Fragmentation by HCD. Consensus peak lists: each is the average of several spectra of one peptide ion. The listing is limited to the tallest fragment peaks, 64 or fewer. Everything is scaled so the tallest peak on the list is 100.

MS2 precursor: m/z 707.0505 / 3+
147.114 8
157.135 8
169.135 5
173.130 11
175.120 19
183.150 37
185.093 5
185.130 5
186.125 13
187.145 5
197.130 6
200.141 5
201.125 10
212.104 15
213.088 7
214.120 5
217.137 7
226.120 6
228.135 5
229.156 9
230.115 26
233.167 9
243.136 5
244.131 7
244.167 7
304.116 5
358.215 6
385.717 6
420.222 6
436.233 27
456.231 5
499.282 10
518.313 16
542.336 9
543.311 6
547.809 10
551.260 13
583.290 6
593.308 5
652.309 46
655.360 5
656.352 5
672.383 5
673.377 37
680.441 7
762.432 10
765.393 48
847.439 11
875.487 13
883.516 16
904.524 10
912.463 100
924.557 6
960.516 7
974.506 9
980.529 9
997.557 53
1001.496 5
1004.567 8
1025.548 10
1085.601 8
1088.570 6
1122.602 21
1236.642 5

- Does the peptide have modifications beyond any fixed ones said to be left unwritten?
  No modification to report.

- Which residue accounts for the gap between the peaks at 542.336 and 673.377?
  The distance between the peaks is 131.041, which fits the residue mass of methionine (M), 131.040.

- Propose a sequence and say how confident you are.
  * KTLAQMPINPLFITDFNR	99%

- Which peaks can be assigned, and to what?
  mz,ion
175.120,y1
436.233,y3
551.260,y4
652.309,y5
765.393,y6
912.463,y7
1025.548,y8
1122.602,y9
1236.642,y10
542.336,b5
673.377,b6
385.717,b7^2
883.516,b8
997.557,b9
499.282,b9^2
547.809,b10^2
655.360,b6-18
656.352,b6-17
980.529,b9-17
157.135,int. LA-28
185.130,int. LA
200.141,int. IN-28
212.104,int. NP
228.135,int. IN
358.215,int. PLF
456.231,int. MPIN

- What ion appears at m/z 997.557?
  m/z 997.557 = b9; the first 9 residues (KTLAQMPIN), charge 1+.

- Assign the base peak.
  The signal at m/z 912.463 corresponds to y7, namely the last 7 residues (FITDFNR), charge 1+.

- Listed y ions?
  y1, y3, y4, y5, y6, y7, y8, y9 and y10.

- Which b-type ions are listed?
  b5, b6, b7, b8, b9 and b10.